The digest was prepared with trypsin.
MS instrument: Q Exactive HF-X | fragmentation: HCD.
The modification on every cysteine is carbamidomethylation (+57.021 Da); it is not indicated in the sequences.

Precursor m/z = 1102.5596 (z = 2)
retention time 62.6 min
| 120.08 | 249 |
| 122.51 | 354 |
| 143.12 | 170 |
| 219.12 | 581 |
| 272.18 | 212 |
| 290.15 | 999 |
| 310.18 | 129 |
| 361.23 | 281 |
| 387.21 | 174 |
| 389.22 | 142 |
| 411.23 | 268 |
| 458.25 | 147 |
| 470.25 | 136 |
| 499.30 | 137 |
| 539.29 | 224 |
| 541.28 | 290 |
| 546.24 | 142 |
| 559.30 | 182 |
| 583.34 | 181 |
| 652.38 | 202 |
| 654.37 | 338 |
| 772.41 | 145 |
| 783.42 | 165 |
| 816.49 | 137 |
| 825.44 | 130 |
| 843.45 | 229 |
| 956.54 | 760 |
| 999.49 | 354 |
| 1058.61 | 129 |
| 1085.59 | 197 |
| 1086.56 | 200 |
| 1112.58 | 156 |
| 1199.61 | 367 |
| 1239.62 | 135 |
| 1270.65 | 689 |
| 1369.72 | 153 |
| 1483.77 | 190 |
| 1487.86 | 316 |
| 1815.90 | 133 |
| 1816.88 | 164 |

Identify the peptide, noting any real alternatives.
FAAVGSGMNVASLSEMLQTYK (confidence 99%)

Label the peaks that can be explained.
120.08 [imm(F)], 219.12 [b_2], 290.15 [b_3], 310.18 [y_2], 361.23 [a_4], 389.22 [b_4], 411.23 [y_3], 539.29 [y_4], 652.38 [y_5], 783.42 [y_6], 999.49 [y_8], 1112.58 [y_9], 1199.61 [y_10], 1270.65 [y_11], 1369.72 [y_12], 1483.77 [y_13], 1815.90 [y_17]

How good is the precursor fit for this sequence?
The calculated m/z comes out at 1102.5399, for an error of +17.8 ppm.